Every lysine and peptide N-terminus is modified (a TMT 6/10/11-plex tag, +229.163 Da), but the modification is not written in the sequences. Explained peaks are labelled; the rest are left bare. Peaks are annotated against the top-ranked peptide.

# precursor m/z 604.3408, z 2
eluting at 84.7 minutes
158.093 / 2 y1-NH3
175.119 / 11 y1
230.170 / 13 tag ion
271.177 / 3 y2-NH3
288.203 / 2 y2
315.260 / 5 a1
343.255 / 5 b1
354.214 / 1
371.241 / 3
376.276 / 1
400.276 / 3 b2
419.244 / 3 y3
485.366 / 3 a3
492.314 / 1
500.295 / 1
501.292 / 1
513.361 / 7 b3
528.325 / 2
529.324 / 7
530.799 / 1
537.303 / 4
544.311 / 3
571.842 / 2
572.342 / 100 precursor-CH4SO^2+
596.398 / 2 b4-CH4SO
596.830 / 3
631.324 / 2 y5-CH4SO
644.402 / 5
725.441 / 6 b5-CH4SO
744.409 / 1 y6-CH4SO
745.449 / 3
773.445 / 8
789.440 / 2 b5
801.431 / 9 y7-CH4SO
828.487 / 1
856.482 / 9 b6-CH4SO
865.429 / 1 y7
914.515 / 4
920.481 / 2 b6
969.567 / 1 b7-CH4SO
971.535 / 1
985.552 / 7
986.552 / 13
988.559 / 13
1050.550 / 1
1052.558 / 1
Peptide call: LGLM[Oxidation]EMIR (0.55); alternatively LGLMEM[Oxidation]IR (0.45)
The site of the modification is ambiguous.

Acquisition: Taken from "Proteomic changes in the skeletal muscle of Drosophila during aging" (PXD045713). In terms of species, the sample is from Drosophila melanogaster. Peptides were generated by digestion with trypsin. MS2 spectra: HCD, acquired on Orbitrap Fusion.